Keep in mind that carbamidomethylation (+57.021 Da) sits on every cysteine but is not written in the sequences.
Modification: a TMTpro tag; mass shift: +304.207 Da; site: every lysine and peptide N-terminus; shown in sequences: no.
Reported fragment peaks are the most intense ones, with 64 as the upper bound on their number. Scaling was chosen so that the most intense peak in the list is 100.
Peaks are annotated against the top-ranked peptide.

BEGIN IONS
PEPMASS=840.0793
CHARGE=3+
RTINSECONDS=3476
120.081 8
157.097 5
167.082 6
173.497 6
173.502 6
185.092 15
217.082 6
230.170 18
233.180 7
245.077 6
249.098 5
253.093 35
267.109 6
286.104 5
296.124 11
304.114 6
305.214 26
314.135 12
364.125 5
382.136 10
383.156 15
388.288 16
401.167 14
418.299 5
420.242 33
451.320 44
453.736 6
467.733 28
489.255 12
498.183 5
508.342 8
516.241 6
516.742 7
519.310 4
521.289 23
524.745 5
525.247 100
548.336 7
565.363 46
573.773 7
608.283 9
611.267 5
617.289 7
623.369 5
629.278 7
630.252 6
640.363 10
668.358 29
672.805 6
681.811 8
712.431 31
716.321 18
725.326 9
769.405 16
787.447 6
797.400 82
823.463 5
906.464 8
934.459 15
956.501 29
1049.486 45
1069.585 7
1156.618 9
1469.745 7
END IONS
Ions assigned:
* 120.081 = Imm-F
* 157.097 = internal-PS-CO
* 167.082 = internal-PS-H2O
* 185.092 = internal-PS
* 217.082 = internal-SE
* 245.077 = internal-DE
* 249.098 = internal-EH-H2O
* 253.093 = internal-HD
* 267.109 = internal-EH
* 286.104 = internal-SES-H2O
* 296.124 = internal-PSE-H2O
* 304.114 = internal-SES
* 305.214 = whole tag
* 314.135 = internal-PSE
* 364.125 = internal-EHD-H2O
* 382.136 = internal-EHD
* 401.167 = internal-PSES
* 420.242 = b1
* 451.320 = y1
* 467.733 = b5^2
* 516.241 = b6-H2O^2
* 516.742 = b6-H2O^2+i
* 521.289 = b2
* 525.247 = b6^2
* 548.336 = y2-NH3
* 565.363 = y2
* 573.773 = b7^2
* 608.283 = b8-H2O^2
* 617.289 = b8^2
* 629.278 = internal-PSESID
* 640.363 = a3
* 668.358 = b3
* 672.805 = b9-H2O^2
* 681.811 = b9^2
* 712.431 = y3
* 716.321 = b10-H2O^2
* 725.326 = b10^2
* 769.405 = a4
* 797.400 = b4
* 823.463 = y4-H2O
* 906.464 = a5
* 934.459 = b5
* 956.501 = y5
* 1049.486 = b6
* 1069.585 = y6
* 1156.618 = y7
* 1469.745 = y10
Likeliest peptide: DTFEHDPSESIDEFNK 0.99
Mods: only the fixed ones; Formula: C98[13C]14H166N22[15N]4O39; Calculated monoisotopic mass: 2517.2157 Da; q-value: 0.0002

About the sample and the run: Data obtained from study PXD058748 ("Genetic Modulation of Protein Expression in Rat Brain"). Sample origin: Rattus norvegicus. Proteins were proteolysed with trypsin. MS/MS on Orbitrap Fusion, fragmentation by HCD.